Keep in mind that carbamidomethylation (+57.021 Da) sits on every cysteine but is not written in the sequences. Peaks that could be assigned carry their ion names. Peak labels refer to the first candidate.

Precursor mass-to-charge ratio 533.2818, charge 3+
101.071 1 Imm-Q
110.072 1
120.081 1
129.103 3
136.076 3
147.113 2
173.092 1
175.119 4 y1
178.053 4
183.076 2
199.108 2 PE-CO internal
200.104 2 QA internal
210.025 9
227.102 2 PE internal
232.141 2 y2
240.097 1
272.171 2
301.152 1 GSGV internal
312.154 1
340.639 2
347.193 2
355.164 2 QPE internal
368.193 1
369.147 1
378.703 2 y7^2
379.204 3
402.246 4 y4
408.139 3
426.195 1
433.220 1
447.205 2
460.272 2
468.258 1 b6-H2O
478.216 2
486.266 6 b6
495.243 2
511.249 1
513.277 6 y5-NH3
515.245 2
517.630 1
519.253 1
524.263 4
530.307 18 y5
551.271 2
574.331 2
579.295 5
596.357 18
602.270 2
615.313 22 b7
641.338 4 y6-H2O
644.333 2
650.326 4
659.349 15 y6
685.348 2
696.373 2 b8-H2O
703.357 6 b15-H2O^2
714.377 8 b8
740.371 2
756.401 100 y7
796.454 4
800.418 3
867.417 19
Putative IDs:
  GKGSGVEVQPEQAVGR - 99%
Formula: C66H112N22O24; Calculated monoisotopic mass: 1596.8220 Da; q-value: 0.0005; Protein match: AB hydrolase-1 domain-containing protein (CHLRE_12g524600v5, A0A2K3D4B7); Species: Chlamydomonas reinhardtii; Observed mass: 1596.824 Da; Residues the ladder does not order: G1-V6, A13-V14

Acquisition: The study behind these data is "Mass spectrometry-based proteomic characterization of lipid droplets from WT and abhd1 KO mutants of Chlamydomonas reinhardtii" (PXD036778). Sample species: Chlamydomonas reinhardtii. Experimental condition: material: isolated lipid droplets; treatment: nitrogen starvation; genotype: abhd1-2 knockout. Proteolysis was carried out with trypsin. Instrument: Q Exactive HF.